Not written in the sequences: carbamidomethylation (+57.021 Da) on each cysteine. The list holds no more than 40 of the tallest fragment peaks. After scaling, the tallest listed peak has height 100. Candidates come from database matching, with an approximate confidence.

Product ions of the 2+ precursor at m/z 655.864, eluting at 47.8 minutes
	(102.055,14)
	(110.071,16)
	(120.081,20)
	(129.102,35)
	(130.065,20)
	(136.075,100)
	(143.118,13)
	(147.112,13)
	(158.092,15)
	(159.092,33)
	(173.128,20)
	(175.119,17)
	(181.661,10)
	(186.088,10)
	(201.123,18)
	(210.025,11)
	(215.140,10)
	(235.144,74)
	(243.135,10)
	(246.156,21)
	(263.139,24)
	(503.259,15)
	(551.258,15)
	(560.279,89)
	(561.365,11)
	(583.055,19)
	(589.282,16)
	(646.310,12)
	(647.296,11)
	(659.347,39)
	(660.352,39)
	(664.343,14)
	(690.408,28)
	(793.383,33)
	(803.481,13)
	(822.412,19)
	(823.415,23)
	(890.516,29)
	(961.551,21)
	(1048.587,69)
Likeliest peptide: VYSASLESLLTK
Match probability: 99%
Molecular formula: C59H99N13O20 | Calculated monoisotopic mass: 1309.7129 Da | Intensity explained: 42% | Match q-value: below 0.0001 | Measured neutral mass: 1309.713 Da | Residues whose order the peaks leave open: V1-Y2, S8-T11
Interpreted peaks: 147.112: y1; 561.365: y5; 690.408: y6; 803.481: y7; 890.516: y8; 961.551: y9; 1048.587: y10; 263.139: b2; 129.102: y1-H2O; 235.144: a2; 102.055: E immonium; 136.075: Y immonium
Probably mixed in: NAHSATTWSGQYVGGAEAR (3+, m/z 654.97): 175.119: y1; 186.088: b2; 246.156: y2; 503.259: y5; 560.279: y6; 659.347: y7; 822.412: y8

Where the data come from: The sample was prepared from Mus musculus. Recorded for this sample: material: keratinocytes; genotype: Cre-inducible TurboID-MAP3K1 transgenic. Proteolysis was carried out with trypsin. For these measurements the instrument was Orbitrap Eclipse and fragmentation was done by HCD.